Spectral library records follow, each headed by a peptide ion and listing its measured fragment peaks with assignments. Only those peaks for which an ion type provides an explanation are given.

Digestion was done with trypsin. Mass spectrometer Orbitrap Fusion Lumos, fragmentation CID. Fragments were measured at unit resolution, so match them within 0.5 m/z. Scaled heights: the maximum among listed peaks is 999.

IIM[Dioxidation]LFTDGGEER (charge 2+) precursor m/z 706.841
227.17 112 b2
390.25 553 b3
391.23 96 b3 13C
475.26 75 a4
490.35 146 y4
503.26 251 b4
504.31 98 b4 13C
547.32 140 y5
622.33 163 a5
650.43 523 b5
651.36 98 b5 13C
662.35 406 y6
663.22 85 y6 13C
697.70 999 precursor-H2O 2+
733.35 171 b6-H2O
763.35 579 y7
764.32 95 y7 13C
866.41 151 b7
867.51 85 b7 13C
892.35 72 y8-H2O
910.36 487 y8
911.34 261 y8 13C
1023.57 343 y9
1024.52 142 y9 13C
1168.43 81 y10-H2O
1186.53 557 y10
1187.45 398 y10 13C
P(correct): 90%